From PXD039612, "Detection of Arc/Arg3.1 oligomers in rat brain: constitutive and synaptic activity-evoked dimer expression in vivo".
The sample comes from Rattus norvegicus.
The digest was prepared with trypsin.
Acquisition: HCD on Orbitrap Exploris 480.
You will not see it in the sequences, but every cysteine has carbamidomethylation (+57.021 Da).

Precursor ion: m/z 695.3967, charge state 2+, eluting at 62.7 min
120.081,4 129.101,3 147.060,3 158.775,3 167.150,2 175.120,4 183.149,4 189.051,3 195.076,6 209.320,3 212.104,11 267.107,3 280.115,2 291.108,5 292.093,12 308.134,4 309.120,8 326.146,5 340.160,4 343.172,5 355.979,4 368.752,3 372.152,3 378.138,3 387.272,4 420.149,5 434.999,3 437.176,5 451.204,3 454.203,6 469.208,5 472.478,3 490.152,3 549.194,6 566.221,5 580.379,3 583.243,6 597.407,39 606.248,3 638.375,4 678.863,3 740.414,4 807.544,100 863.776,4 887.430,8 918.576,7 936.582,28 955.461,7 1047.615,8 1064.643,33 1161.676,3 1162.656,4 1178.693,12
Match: NPNQEPIPIVLR [confident, 99%]
Chemical formula: C62H104N18O18
Calculated mass: 1388.7776 Da
Error: +0.9 ppm
Intensity explained: 72%
Bonds covered: 8 of 11
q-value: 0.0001
Species: Rattus norvegicus
Precursor neutral mass: 1388.779 Da
Order not shown by the fragments: P6-I7, P8-I9, V10-L11
Fragment annotation: {"175.120": "y1+", "195.076": "b2-NH3+", "212.104": "b2+", "308.134": "b3-H2O+", "309.120": "b3-NH3+", "326.146": "b3+", "340.160": "internal-PNQ", "372.152": "internal-NQE", "387.272": "y3+", "437.176": "b4-NH3+", "454.203": "b4+", "566.221": "b5-NH3+", "580.379": "y5-NH3+", "583.243": "b5+", "597.407": "y5+", "638.375": "y11++", "807.544": "y7+", "918.576": "y8-H2O+", "936.582": "y8+", "1047.615": "y9-NH3+", "1064.643": "y9+", "1161.676": "y10-NH3+", "1178.693": "y10+"}